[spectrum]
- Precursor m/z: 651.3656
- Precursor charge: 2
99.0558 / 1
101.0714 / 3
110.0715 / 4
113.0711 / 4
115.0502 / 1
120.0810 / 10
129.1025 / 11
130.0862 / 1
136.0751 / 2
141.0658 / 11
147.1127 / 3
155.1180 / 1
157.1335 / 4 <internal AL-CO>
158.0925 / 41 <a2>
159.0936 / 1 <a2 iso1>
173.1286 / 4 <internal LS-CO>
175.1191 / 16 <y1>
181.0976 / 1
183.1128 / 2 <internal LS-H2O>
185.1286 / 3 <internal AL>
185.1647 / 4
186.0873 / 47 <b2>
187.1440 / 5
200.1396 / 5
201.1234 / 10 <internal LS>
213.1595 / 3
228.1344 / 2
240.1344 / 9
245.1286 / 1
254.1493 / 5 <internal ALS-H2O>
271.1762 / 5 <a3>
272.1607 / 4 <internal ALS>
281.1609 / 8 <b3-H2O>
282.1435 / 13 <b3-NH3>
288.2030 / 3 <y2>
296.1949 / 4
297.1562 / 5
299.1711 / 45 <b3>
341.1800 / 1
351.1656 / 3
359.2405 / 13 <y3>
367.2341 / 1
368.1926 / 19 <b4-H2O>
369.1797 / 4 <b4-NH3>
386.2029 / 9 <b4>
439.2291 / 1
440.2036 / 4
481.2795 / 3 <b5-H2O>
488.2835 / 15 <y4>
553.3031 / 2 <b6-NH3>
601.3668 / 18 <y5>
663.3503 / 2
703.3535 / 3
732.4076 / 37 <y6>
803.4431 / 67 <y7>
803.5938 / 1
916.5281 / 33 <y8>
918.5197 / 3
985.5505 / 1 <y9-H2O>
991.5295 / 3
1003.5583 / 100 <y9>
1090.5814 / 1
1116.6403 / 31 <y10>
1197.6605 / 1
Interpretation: NALSLAMLEAIR, high, 99%
Modifications: none
Calculated mass: 1300.7173 Da
Precursor error: -0.5 ppm
Explained intensity: 83%
Backbone bonds with an ion: 10 of 11
Protein: Enoyl-CoA hydratase domain-containing protein 3, mitochondrial (NEMVEDRAFT_v1g174800, A7SVJ4)
Measured neutral mass: 1300.717 Da

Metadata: The material is from Nematostella vectensis. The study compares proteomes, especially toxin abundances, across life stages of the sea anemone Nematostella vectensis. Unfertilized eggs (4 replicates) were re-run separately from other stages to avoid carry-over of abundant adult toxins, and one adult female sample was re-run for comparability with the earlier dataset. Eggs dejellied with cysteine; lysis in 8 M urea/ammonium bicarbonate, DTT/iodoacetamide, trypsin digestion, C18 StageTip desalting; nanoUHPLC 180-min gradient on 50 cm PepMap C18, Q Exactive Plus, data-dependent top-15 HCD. Digestion was done with trypsin. Processing: isotope clusters collapsed and converted to charge 1; other peaks left as measured.